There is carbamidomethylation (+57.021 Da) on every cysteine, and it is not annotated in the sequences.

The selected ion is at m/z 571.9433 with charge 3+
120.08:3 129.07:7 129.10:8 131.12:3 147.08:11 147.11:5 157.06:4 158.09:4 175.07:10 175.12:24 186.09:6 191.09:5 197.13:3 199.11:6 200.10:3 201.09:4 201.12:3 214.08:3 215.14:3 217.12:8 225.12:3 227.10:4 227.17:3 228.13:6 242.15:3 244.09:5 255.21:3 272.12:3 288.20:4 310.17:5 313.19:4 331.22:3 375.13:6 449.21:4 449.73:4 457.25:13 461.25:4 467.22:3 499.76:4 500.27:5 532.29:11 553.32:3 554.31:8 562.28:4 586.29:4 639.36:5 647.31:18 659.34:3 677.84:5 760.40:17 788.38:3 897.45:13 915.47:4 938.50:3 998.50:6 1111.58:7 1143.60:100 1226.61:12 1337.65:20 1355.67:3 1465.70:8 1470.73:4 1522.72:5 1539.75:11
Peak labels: y1 = 175.12; y5 = 461.25; y6 = 532.29; y7 = 647.31; y8 = 760.40; y9 = 897.45; y10 = 998.50; y10++ = 499.76; y12 = 1226.61; y13++ = 677.84; y15 = 1539.75; b2 = 175.07; y1-NH3 = 158.09; y13-NH3 = 1337.65; y14-NH3 = 1465.70; y15-NH3 = 1522.72; b2-H2O = 157.06; b3-H2O = 214.08; a2 = 147.08; internal-GA = 129.07; internal-GQ = 186.09; internal-LT-H2O = 197.13; internal-GAA = 200.10; internal-LT = 215.14; internal-QD = 244.09; internal-DLTH = 467.22
Leading candidate: SSGQQDLTHLDASGAAR
Conf.: 99%
PTMs: none; Molecular formula: C68H112N24O28; Theoretical neutral mass: 1712.8078 Da; Precursor error: +0.2 ppm; Source protein: Cyclic pyranopterin monophosphate synthase (moaC2, A0ABY3Z546); Position in protein: 2-18; Species: Streptomyces rimosus; Neutral mass: 1712.808 Da; Order not shown by the fragments: G3-Q4, D6-L7, S13-A16

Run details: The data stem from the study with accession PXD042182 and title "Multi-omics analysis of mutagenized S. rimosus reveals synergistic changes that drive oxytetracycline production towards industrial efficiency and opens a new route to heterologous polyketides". Organism: Streptomyces rimosus subsp. rimosus. Digestion: trypsin. Instrument | Q Exactive HF. Fragment peaks have been charge-reduced to 1+ wherever their charge could be determined.